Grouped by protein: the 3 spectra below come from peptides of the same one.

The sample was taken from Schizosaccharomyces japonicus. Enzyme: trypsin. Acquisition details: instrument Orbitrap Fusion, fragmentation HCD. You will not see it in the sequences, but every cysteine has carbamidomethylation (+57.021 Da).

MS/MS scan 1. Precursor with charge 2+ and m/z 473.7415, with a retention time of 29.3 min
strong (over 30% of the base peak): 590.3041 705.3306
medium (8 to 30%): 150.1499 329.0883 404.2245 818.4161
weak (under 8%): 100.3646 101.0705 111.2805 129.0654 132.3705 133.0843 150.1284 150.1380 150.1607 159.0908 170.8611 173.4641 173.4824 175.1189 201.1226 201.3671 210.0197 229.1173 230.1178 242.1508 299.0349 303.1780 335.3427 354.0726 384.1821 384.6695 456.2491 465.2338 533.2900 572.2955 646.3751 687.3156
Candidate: GAIDWTQR
P(correct): 99%
Explained peaks: 175.1189 -> y1 +R, 303.1780 -> y2 +Q, 404.2245 -> y3 +T, 590.3041 -> y4 +W, 705.3306 -> y5 +D, 818.4161 -> y6 +I, 129.0654 -> b2 +GA, 242.1508 -> b3 +I, 572.2955 -> y4-H2O, 687.3156 -> y5-H2O, 101.0705 -> a2, 201.1226 -> int. ID-CO, 229.1173 -> int. ID, 159.0908 -> immonium W, 230.1178 -> int. ID M+1

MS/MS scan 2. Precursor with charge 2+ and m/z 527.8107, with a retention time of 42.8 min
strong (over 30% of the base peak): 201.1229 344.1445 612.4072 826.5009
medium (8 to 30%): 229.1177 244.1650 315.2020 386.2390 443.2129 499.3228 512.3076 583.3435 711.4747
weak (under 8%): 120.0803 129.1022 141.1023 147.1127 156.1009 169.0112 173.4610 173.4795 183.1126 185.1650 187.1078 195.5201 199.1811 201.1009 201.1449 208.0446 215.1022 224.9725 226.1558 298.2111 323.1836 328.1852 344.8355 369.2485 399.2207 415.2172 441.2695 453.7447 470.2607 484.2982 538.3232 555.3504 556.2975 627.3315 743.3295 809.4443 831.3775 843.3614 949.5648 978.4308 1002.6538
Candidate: DIDVILAAPK
P(correct): 99%
Explained peaks: 147.1127 -> y1 +K, 244.1650 -> y2 +P, 315.2020 -> y3 +A, 386.2390 -> y4 +A, 499.3228 -> y5 +L, 612.4072 -> y6 +I, 711.4747 -> y7 +V, 826.5009 -> y8 +D, 229.1177 -> b2 +DI, 344.1445 -> b3 +D, 443.2129 -> b4 +V, 556.2975 -> b5 +I, 129.1022 -> y1-H2O, 226.1558 -> y2-H2O, 201.1229 -> a2, 415.2172 -> a4, 187.1078 -> int. DV-CO, 215.1022 -> int. DV, 298.2111 -> int. ILA, 328.1852 -> int. IDV, 369.2485 -> int. ILAA, 441.2695 -> int. IDVI

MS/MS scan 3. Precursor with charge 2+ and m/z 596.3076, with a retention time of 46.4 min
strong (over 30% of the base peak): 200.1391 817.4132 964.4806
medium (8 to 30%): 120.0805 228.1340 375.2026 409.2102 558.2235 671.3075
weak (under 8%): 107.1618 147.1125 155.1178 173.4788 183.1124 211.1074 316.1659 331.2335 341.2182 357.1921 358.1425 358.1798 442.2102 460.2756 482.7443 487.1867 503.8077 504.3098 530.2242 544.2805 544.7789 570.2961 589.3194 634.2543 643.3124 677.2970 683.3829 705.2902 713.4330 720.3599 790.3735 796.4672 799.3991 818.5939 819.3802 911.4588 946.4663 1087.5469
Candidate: NLFPMEEAIK
P(correct): 99%
Explained peaks: 147.1125 -> y1 +K, 331.2335 -> y3 +AI, 460.2756 -> y4 +E, 589.3194 -> y5 +E, 720.3599 -> y6 +M, 817.4132 -> y7 +P, 409.2102 -> y7^2, 964.4806 -> y8 +F, 482.7443 -> y8^2, 228.1340 -> b2 +NL, 375.2026 -> b3 +F, 799.3991 -> y7-H2O, 946.4663 -> y8-H2O, 211.1074 -> b2-NH3, 357.1921 -> b3-H2O, 358.1798 -> b3-NH3, 200.1391 -> a2, 358.1425 -> int. PME, 487.1867 -> int. PMEE, 558.2235 -> int. PMEEA, 671.3075 -> int. PMEEAI, 120.0805 -> immonium F

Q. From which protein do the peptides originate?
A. Ketol-acid reductoisomerase, mitochondrial (ilv5, B6JVI5).

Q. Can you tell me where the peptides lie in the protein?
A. NLFPMEEAIK (155-164), DIDVILAAPK (216-225), GAIDWTQR (351-358).

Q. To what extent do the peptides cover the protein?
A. Sequence coverage: 28/425 residues, 7%.